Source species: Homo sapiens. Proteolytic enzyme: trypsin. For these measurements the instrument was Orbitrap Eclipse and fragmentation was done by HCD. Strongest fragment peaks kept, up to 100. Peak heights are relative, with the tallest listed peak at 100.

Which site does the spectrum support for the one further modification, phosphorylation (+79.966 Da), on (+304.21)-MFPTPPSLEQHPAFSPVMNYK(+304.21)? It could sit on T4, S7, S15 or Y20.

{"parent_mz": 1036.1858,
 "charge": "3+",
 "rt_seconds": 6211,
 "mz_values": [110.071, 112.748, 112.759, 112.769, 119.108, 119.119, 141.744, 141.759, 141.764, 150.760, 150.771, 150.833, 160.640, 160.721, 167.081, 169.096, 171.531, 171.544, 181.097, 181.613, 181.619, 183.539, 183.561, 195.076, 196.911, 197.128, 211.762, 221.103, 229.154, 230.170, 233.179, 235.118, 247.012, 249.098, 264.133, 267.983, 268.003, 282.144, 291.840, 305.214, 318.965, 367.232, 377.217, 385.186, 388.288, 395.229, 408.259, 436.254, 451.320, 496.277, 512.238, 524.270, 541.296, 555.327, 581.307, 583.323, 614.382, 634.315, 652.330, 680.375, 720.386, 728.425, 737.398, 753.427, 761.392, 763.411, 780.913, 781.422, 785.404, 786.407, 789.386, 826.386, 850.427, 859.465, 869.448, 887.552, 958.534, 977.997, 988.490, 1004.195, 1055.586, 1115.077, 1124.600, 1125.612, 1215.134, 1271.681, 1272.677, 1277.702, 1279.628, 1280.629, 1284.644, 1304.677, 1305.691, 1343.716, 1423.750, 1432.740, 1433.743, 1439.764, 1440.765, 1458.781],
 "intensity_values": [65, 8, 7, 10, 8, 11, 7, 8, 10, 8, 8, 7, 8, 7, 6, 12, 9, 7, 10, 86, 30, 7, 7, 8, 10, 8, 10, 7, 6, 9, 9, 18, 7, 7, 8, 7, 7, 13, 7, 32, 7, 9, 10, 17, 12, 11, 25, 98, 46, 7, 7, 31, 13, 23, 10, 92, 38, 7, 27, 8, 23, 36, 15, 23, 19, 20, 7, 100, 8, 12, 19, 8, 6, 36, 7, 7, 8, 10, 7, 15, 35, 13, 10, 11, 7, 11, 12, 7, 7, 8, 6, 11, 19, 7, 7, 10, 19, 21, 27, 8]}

Localization to S15 is in line with y2 at 614.382, y3 at 728.425 and y4 at 859.465; localization to Y20 is not. S15 fits b11++ at 785.404, b9 at 1304.677 and b10 at 1432.740; the alternative, S7, fails to. ion(s): b4 at 781.422, b9 at 1304.677 and b10 at 1432.740 | fits: S15 | does not fit: T4. So it is S15: (+304.21)-MFPTPPSLEQHPAFS(+79.97)PVMNYK(+304.21).

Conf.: 0.99
Peak assignments:
451.320  y1
614.382  y2
728.425  y3
859.465  y4
958.534  y5
1055.586  y6
436.254  b1
583.323  b2
680.375  b3
781.422  b4
1304.677  b9
1432.740  b10
785.404  b11++
869.448  b13++
1124.600  y7-H3PO4
1271.681  y8-H3PO4
1439.764  y10-H3PO4
720.386  y10-H3PO4++
763.411  b4-H2O
1279.628  b20-H3PO4++
408.259  a1
555.327  a2
753.427  a4
169.096  int. PA
197.128  int. PV
235.118  int. HP
264.133  int. PPS-H2O
282.144  int. PPS
395.229  int. PPSL
524.270  int. PPSLE
652.330  int. PPSLEQ
110.071  imm H
305.214  intact tag
1125.612  y7-H3PO4 isotope
1272.677  y8-H3PO4 isotope
1440.765  y10-H3PO4 isotope